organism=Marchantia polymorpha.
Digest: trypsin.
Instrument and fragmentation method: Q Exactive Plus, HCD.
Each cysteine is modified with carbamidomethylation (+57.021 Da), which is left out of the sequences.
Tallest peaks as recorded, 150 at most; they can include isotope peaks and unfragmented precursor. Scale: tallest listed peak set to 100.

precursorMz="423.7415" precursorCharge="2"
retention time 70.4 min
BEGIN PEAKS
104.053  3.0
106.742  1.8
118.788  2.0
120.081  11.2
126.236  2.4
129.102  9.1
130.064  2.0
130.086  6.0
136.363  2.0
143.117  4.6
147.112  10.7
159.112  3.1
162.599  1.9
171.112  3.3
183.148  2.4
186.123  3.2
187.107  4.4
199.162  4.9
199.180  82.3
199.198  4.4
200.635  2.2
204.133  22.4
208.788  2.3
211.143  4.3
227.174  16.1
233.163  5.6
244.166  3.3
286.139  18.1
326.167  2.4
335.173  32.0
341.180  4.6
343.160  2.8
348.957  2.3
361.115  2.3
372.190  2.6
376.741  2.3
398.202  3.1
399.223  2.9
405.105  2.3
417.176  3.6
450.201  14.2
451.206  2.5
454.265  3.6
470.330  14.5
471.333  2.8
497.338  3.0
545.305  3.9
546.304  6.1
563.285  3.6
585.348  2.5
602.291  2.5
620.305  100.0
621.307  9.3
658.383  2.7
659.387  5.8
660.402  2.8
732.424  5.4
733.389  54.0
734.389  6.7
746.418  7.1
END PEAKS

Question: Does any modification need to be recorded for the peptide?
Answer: No, there is none to report.

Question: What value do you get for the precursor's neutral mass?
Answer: 845.468 Da, the result of (m/z minus 1.00728) times 2.

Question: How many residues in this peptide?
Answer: Residue count: 8.

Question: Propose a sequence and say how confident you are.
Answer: ILGLDMGK
Confidence: confident
Also possible: -

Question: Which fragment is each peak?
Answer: 104.053: immonium M, 129.102: y1-H2O, 130.086: y1-NH3, 143.117: int(LG-CO), 147.112: y1, 171.112: int(LG), 186.123: y2-H2O, 187.107: y2-NH3, 199.180: a2, 204.133: y2, 227.174: b2, 286.139: int(GLD), 335.173: y3, 399.223: int(LGLD), 417.176: int(GLDM), 450.201: y4, 451.206: y4 iso1, 563.285: y5, 602.291: y6-H2O, 620.305: y6, 621.307: y6 iso1, 733.389: y7, 734.389: y7 iso1

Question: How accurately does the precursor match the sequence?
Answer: theoretical_mz=423.7413; error=+0.4 ppm.